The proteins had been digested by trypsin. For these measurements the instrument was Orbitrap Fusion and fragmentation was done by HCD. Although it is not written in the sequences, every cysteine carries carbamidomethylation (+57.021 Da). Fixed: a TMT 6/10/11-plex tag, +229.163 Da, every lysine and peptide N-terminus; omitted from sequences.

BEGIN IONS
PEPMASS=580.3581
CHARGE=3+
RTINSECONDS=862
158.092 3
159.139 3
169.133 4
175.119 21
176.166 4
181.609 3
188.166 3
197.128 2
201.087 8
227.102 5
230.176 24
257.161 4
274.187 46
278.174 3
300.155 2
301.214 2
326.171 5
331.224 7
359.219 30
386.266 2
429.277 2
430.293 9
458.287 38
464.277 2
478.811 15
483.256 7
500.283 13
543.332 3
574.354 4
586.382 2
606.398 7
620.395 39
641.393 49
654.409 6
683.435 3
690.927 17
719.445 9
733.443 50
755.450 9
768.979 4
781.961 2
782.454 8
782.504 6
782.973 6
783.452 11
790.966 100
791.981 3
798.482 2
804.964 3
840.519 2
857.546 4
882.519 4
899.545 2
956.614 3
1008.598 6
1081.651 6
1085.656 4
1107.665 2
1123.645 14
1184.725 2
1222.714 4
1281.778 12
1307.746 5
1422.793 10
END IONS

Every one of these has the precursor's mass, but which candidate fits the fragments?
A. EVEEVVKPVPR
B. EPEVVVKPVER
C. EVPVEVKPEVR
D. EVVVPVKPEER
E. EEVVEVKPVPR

C - EVPVEVKPEVR.

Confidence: confident, 99%
Interpreted peaks: y1-NH3 158.092, internal VP-CO 169.133, y1 175.119, internal VP 197.128, internal PE 227.102, y2-NH3 257.161, y2 274.187, internal PVE 326.171, a1 331.224, b1 359.219, y5²⁺ 429.277, a2 430.293, b2 458.287, y6²⁺ 478.811, y4-NH3 483.256, y4 500.283, y7²⁺ 543.332, precursor-H2O³⁺ 574.354, internal EVK 586.382, b7²⁺ 620.395, y9²⁺ 641.393, b4 654.409, internal EVKP 683.435, y10²⁺ 690.927, b9²⁺ 733.443, a5 755.450, internal PVEVK 782.504, b10²⁺ 782.973, b5 783.452, y5-NH3 840.519, y5 857.546, b6 882.519, y6 956.614, y7 1085.656, y8 1184.725, y9 1281.778